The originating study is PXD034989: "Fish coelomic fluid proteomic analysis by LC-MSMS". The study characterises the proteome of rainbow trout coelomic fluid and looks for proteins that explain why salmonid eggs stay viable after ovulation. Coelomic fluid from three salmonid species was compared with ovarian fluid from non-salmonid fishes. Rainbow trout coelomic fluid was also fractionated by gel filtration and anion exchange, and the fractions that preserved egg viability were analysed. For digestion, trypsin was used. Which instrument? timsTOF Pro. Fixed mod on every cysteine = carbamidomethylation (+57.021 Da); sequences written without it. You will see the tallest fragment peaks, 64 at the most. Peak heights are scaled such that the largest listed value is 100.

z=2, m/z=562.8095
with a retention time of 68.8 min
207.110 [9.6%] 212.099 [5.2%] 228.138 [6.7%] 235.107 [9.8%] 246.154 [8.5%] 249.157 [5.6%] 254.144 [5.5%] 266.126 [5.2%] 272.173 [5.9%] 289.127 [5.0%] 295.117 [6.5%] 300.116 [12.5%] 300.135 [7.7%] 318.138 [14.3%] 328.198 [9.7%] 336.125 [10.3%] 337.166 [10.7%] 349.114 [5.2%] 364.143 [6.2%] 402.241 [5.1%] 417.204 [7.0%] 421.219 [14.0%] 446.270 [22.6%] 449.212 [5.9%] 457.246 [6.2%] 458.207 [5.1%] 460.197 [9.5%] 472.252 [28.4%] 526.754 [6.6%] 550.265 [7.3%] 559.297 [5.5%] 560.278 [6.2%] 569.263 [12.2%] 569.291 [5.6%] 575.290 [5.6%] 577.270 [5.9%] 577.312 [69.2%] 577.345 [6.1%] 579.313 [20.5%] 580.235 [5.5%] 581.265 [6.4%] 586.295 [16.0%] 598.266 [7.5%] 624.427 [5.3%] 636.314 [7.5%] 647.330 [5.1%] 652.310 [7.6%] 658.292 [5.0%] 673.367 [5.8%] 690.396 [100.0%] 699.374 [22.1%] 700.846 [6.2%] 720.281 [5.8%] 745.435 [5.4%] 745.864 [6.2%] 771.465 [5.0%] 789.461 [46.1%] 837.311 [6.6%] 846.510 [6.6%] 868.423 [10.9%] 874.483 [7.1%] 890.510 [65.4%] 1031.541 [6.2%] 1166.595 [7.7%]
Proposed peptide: SFTVLMTGLR, 99%
Modified residues: none
Formula: C50H85N13O14S
Calculated mass: 1123.6060 Da
Error: -1.3 ppm
Intensity explained: 45%
Cleavages seen: 5 of 9
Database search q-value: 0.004
Residues whose order the peaks leave open: S1-F2, T7-R10
Peak identities: a2 (207.11); b2 (235.11); y3-NH3 (328.20); y4 (446.27); y5-H2O (559.30); y5-NH3 (560.28); y5 (577.31); y6-NH3 (673.37); y6 (690.40); y7 (789.46); y8 (890.51)